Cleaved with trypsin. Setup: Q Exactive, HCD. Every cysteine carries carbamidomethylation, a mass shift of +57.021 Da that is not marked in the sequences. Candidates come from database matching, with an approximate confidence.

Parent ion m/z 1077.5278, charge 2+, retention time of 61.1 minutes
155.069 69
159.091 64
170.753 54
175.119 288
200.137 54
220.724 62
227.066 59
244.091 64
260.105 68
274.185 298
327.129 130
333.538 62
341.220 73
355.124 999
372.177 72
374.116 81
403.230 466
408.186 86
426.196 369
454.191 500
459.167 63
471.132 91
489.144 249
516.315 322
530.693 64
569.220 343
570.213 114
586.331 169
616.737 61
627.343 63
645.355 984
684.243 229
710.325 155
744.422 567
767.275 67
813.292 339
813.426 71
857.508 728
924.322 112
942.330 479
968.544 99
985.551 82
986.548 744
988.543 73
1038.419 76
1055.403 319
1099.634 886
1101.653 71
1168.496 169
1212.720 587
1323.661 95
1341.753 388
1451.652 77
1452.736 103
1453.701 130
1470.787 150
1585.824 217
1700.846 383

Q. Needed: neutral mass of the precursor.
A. 2153.041 Da, the result of (m/z minus 1.00728) times 2.

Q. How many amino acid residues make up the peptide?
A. Number of residues: 18.

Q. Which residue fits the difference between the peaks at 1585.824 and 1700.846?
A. The gap amounts to 115.022; the matching residue is aspartate (D) at residue mass 115.027.

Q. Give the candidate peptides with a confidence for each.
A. [Gln->pyro-Glu]-QDQVDDEELLELVELEVR [confident, 99%]

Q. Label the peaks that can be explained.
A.
175.119 y1
274.185 y2
403.230 y3
516.315 y4
645.355 y5
744.422 y6
857.508 y7
986.548 y8
1099.634 y9
1212.720 y10
1341.753 y11
1470.787 y12
1585.824 y13
1700.846 y14
227.066 b2
355.124 b3
454.191 b4
569.220 b5
684.243 b6
813.292 b7
942.330 b8
1055.403 b9
1168.496 b10
627.343 y5-H2O
968.544 y8-H2O
924.322 b8-H2O
327.129 a3
426.196 a4
244.091 int. DQ
372.177 int. EEL
374.116 int. DEE
489.144 int. DDEE